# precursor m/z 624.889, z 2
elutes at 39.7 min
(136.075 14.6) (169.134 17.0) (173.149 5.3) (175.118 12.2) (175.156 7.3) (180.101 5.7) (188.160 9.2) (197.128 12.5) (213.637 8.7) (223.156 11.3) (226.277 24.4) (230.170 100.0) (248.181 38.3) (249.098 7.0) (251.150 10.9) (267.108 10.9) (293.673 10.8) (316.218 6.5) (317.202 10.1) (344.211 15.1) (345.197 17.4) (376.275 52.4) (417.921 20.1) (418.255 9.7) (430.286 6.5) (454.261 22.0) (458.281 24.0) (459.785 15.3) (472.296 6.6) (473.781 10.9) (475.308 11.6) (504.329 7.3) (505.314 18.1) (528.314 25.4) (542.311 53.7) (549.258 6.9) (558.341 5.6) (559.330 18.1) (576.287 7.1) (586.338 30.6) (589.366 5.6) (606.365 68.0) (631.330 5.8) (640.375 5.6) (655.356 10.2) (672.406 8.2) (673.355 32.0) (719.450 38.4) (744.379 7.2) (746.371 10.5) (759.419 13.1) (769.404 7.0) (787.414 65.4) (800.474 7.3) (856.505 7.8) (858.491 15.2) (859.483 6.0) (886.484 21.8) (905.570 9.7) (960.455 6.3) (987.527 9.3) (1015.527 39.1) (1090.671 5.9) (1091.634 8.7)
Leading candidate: [+229.1629]-NPVVFSK[+229.1629], outside chance / [+229.1629]-SLEEALK[+229.1629] via the M+1 peak, outside chance
The evidence is split between these peptides.
Neutral mass: 1247.763 Da
Peak labels under the best match:
(136.075 14.6) [none] (169.134 17.0) [none] (173.149 5.3) [none] (175.118 12.2) [none] (175.156 7.3) [none] (180.101 5.7) [none] (188.160 9.2) [none] (197.128 12.5) [none] (213.637 8.7) [none] (223.156 11.3) [none] (226.277 24.4) [none] (230.170 100.0) [whole tag] (248.181 38.3) [none] (249.098 7.0) [none] (251.150 10.9) [none] (267.108 10.9) [none] (293.673 10.8) [none] (316.218 6.5) [a1] (317.202 10.1) [none] (344.211 15.1) [b1] (345.197 17.4) [none] (376.275 52.4) [y1] (417.921 20.1) [none] (418.255 9.7) [none] (430.286 6.5) [none] (454.261 22.0) [none] (458.281 24.0) [none] (459.785 15.3) [none] (472.296 6.6) [none] (473.781 10.9) [none] (475.308 11.6) [none] (504.329 7.3) [none] (505.314 18.1) [none] (528.314 25.4) [none] (542.311 53.7) [none] (549.258 6.9) [none] (558.341 5.6) [none] (559.330 18.1) [none] (576.287 7.1) [none] (586.338 30.6) [none] (589.366 5.6) [none] (606.365 68.0) [none] (631.330 5.8) [none] (640.375 5.6) [none] (655.356 10.2) [none] (672.406 8.2) [none] (673.355 32.0) [none] (719.450 38.4) [none] (744.379 7.2) [none] (746.371 10.5) [none] (759.419 13.1) [none] (769.404 7.0) [none] (787.414 65.4) [none] (800.474 7.3) [none] (856.505 7.8) [none] (858.491 15.2) [none] (859.483 6.0) [none] (886.484 21.8) [none] (905.570 9.7) [y6] (960.455 6.3) [none] (987.527 9.3) [none] (1015.527 39.1) [none] (1090.671 5.9) [none] (1091.634 8.7) [none]

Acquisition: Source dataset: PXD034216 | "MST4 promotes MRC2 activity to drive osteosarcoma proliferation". This sample is of Homo sapiens origin. Recorded for this sample: strain: SaOS-2; material: osteosarcoma cells; tmt mix: MST4 overexpression and empty vector control, three replicates each. Proteins were subjected to digestion with trypsin. Spectra were recorded on Orbitrap Fusion using HCD fragmentation.